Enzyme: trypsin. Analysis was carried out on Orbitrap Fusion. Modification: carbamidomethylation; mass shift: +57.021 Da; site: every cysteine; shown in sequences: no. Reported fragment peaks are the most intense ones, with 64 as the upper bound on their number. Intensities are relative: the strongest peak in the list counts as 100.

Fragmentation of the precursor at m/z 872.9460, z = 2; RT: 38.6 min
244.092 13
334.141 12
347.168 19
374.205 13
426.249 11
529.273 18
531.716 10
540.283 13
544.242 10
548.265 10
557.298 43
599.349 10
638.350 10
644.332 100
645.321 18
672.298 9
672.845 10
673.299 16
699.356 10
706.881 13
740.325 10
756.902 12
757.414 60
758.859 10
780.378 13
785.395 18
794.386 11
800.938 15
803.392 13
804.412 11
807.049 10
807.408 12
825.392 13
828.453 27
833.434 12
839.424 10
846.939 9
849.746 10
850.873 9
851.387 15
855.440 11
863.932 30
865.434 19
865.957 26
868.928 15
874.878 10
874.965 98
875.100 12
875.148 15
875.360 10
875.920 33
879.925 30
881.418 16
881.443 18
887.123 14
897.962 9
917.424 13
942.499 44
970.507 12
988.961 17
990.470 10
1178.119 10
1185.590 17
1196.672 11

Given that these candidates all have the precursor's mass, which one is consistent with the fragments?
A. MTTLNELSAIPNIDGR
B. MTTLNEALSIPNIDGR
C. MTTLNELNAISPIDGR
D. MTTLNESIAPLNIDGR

Which one? C, MTTLNELNAISPIDGR. The matched b and y ions number 5 for A, 3 for B, 10 for C and 3 for D.

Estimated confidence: 99%
Fragment assignments: 347.168 = y_3 +DGR | 557.298 = y_5 +PI | 644.332 = y_6 +S | 757.414 = y_7 +I | 828.453 = y_8 +A | 942.499 = y_9 +N | 756.902 = y_14++ | 334.141 = b_3 +MTT | 803.392 = b_7 | 917.424 = b_8 +N | 540.283 = y_5-NH3 | 544.242 = b_5-NH3 | 672.298 = b_6-H2O | 863.932 = parent-H2O++